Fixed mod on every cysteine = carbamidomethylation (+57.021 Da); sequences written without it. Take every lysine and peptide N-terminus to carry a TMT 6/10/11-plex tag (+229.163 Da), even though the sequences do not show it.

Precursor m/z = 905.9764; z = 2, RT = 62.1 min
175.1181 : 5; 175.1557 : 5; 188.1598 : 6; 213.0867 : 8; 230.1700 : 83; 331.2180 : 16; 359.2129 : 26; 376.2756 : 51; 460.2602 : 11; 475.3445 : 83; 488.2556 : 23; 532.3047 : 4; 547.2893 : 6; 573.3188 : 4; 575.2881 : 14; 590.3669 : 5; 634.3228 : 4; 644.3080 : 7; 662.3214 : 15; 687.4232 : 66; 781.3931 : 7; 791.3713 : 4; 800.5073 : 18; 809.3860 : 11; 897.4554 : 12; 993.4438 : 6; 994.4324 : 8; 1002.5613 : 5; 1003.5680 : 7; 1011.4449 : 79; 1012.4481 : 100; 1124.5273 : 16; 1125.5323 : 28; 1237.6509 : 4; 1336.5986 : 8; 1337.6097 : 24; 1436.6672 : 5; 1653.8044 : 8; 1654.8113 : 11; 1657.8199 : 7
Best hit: EESSFSDIPDVK 0.99
PTMs: only the fixed ones
Precursor error: -1.1 ppm
Intensity explained: 85%
Bond coverage: 10 of 11
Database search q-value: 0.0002
Stretches of unproven order: S6-D7
Ion assignments: 213.0867 -> internal PD, 230.1700 -> cleaved tag, 331.2180 -> a1+, 359.2129 -> b1+, 376.2756 -> y1+, 460.2602 -> a2+, 475.3445 -> y2+, 488.2556 -> b2+, 547.2893 -> a3+, 575.2881 -> b3+, 590.3669 -> y3+, 634.3228 -> a4+, 644.3080 -> b4-H2O+, 662.3214 -> b4+, 687.4232 -> y4+, 781.3931 -> a5+, 791.3713 -> b5-H2O+, 800.5073 -> y5+, 809.3860 -> b5+, 897.4554 -> p-NH3++, 993.4438 -> b7-H2O+, 1002.5613 -> y7+, 1003.5680 -> y7+ iso1, 1011.4449 -> b7+, 1012.4481 -> b7+ iso1, 1124.5273 -> b8+, 1336.5986 -> b10+

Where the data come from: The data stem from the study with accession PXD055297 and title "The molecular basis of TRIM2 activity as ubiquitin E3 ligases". The study covers Homo sapiens and Mus musculus. Sample details: method: TMT isobaric labelling, high pH reversed-phase fractionation, nanoLC-MS/MS DDA; fraction: fraction 7. enzyme=trypsin. Fragmentation used: HCD.